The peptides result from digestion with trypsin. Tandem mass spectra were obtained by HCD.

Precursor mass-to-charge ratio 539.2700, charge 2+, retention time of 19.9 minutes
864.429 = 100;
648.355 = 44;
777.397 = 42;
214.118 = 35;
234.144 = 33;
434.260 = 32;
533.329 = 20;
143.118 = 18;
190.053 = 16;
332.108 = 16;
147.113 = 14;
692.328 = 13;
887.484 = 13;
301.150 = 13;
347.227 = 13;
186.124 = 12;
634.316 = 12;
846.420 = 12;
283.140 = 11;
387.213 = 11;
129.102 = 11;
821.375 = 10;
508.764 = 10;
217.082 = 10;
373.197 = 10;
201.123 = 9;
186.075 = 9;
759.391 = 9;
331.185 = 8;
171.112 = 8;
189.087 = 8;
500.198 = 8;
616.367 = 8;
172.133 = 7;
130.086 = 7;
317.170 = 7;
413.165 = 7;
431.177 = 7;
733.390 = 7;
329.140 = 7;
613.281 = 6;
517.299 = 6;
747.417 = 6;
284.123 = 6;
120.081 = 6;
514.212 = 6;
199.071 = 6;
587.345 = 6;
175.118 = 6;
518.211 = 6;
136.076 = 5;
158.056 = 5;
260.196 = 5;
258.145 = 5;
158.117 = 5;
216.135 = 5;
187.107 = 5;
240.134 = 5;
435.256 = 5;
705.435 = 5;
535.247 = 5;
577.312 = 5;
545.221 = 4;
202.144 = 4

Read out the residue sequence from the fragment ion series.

The precursor sits at m/z 539.2700 with charge 2+, so the neutral mass is 1076.525 Da.

y ladder from the C-terminus, baseline water + proton = 19.018:
y1 147.113: +128.095 = K
y2 234.144: +87.031 = S
y3 347.227: +113.083 = L/I
y4 434.260: +87.033 = S
y5 533.329: +99.069 = V
y6 648.355: +115.026 = D
y7 777.397: +129.042 = E
y8 864.429: +87.032 = S
Last y ion to whole peptide (MH+): 213.10 = perhaps G + R, or N + V (order unknown)

b series (read from the N-terminus; start 1.007, a proton):
b2 214.118: +213.111 = perhaps G + R, or N + V (order unknown)
b3 301.150: +87.032 = S
b5 545.221: +244.071 = perhaps D + E, or M(+15.99) + P (order unknown)

These singly charged ions give only part of the sequence: (213.111 Da)SEDVSLSK. L is written for L/I.

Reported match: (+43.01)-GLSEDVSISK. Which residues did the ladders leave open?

213.111 Da is (+43.01)-GL, whose residues add up to 213.111.
Peptide mass: 1076.535 Da (calculated).

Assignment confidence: 90%
Peak annotations:
  864.43 y8
  648.36 y6
  777.40 y7
  214.12 b2
  234.14 y2
  434.26 y4
  533.33 y5
  332.11 int(SED)
  147.11 y1
  301.15 b3
  347.23 y3
  186.12 a2
  846.42 y8-H2O
  283.14 b3-H2O
  129.10 y1-H2O
  217.08 int(SE)
  201.12 int(LS)
  759.39 y7-H2O
  189.09 int(SE-CO)
  130.09 y1-NH3
  431.18 int(SEDV)
  199.07 int(SE-H2O)
  216.14 y2-H2O
  187.11 int(VS)
  545.22 b5